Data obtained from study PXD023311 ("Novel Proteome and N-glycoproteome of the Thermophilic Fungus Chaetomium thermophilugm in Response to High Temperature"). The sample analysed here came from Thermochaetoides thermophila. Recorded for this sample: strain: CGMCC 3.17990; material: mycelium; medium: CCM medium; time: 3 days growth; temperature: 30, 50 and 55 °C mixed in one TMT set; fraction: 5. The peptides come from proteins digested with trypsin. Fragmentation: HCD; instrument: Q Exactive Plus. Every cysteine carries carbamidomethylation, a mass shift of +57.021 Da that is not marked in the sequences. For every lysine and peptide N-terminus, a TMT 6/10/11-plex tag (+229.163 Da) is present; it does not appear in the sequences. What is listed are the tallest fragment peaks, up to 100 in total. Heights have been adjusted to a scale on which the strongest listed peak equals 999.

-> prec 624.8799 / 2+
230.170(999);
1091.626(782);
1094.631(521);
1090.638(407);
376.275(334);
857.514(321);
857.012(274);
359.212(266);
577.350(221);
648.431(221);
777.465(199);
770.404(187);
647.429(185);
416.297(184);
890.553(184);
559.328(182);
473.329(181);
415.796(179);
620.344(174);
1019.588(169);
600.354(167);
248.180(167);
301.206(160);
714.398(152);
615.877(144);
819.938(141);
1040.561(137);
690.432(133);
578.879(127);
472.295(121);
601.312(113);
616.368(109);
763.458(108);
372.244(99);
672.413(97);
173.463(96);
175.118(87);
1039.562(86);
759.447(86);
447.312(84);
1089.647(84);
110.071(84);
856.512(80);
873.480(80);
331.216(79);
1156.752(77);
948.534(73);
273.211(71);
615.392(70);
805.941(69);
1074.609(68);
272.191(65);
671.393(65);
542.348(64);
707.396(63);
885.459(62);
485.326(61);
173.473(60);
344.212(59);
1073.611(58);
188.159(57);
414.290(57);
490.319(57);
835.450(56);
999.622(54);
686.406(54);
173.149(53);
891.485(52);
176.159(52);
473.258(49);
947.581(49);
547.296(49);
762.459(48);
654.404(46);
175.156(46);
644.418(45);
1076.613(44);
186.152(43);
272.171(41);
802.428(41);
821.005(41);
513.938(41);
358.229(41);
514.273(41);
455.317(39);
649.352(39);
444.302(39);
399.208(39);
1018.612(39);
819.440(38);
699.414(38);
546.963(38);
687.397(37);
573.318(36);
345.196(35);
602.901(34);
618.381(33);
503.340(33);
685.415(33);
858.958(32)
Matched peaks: y1 +K at 376.28, y2 +N at 490.32, y3 +S at 577.35, y4 +I at 690.43, y5 +S at 777.47, y6 +L at 890.55, b1 +E at 359.21, b2 +L at 472.30, b3 +S at 559.33, b4 +I at 672.41, b5 +S at 759.45, b6 +N at 873.48, b4-H2O at 654.40, a1 at 331.22, a2 at 444.30, a4 at 644.42, prec-H2O^2+ at 615.88, prec-NH3^2+ at 616.37, tag ion at 230.17
Best hit: ELSISNK
Estimated probability: 0.99
Precursor error: -3.1 ppm | Matched intensity: 29% | Backbone bonds with an ion: 6 of 6 | Protein's organism: Chaetomium thermophilum | Order not shown by the fragments: none